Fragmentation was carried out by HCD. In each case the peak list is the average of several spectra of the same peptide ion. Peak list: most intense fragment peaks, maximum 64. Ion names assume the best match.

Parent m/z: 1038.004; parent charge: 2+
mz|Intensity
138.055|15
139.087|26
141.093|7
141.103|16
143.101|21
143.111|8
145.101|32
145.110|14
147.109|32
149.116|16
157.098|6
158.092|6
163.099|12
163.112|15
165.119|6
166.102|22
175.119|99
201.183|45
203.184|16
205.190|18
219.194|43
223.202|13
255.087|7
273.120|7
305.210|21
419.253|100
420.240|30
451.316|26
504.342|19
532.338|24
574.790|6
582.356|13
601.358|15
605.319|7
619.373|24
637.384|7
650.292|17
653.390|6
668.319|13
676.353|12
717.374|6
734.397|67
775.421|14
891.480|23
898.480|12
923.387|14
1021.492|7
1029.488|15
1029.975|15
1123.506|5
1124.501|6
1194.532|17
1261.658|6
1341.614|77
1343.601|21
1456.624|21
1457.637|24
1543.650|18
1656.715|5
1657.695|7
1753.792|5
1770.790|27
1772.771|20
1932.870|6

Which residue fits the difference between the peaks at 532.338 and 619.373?
A residue mass of 87.032, that of serine (S), matches the observed gap of 87.035.

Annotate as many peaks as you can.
[(158.092, "y1-NH3"), (175.119, "y1"), (273.120, "y2-NH3"), (305.210, "tag ion"), (419.253, "b1"), (504.342, "a2"), (532.338, "b2"), (601.358, "b3-H2O"), (619.373, "b3"), (650.292, "y5"), (717.374, "b4-NH3"), (734.397, "b4"), (923.387, "y8"), (1029.488, "precursor-NH3++"), (1029.975, "precursor-NH3++ isotope"), (1123.506, "y10"), (1124.501, "y10 isotope"), (1194.532, "y11"), (1341.614, "y12"), (1456.624, "y13"), (1457.637, "y13 isotope"), (1543.650, "y14"), (1656.715, "y15"), (1657.695, "y15 isotope")]

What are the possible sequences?
[iTRAQ8plex]-NLSN[Deamidated]FASLGSEC[Carbamidomethyl]TVDR, 0.99

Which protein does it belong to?
Glyoxalase ElbB (elbB, P0ABU5), residues 100 to 115.

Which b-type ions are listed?
b1, b2, b3 and b4.